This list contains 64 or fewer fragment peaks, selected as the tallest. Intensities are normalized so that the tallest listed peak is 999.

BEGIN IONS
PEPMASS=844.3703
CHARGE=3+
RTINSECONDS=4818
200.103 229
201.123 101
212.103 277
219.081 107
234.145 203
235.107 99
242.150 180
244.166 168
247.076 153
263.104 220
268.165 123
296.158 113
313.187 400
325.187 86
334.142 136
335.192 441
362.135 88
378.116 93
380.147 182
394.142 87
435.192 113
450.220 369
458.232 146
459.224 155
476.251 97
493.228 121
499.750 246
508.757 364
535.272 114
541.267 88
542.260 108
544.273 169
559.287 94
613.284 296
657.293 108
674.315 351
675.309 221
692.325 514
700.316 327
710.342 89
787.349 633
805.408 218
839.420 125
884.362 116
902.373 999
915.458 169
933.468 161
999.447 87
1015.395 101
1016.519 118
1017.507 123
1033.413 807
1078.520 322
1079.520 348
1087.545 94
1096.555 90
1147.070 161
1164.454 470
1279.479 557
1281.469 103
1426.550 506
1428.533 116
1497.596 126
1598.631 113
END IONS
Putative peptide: QAIYTDLQTAFDMMDSSYDTSK, confident
Chemical formula: C108H163N25O41S2; Calculated mass: 2530.0880 Da; Precursor error: +0.4 ppm; Bonds covered: 18 of 21; Precursor neutral mass: 2530.089 Da; Stretches of unproven order: Q1-A2, T5-D6, S21-K22
What each peak is:
- 902.373: y8
- 1033.413: y9
- 787.349: y7
- 1279.479: y11
- 692.325: b6
- 1426.550: y12
- 1164.454: y10
- 335.192: y3
- 313.187: b3
- 450.220: y4
- 674.315: b6-H2O
- 700.316: y6
- 613.284: y5
- 200.103: b2
- 263.104: FD internal
- 805.408: b7
- 234.145: y2
- 380.147: YTD internal
- 242.150: LQ internal
- 915.458: b8-H2O
- 933.468: b8
- 459.224: b4-NH3
- 247.076: DM internal
- 334.142: AFD internal
- 1497.596: y13
- 493.228: IYTD internal
- 884.362: y8-H2O
- 296.158: b3-NH3
- 1598.631: y14
- 219.081: DM-CO internal
- 1015.395: y9-H2O
- 235.107: FD-CO internal
- 476.251: b4
- 559.287: b5-H2O
- 1087.545: b10-H2O
- 378.116: DMM internal
- 362.135: YTD-H2O internal
- 394.142: FDM internal

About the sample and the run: Sample: Maribacter sp. MAR_2009_72. Peptides were produced with trypsin as the protease. Acquisition details: instrument Q Exactive HF, fragmentation HCD.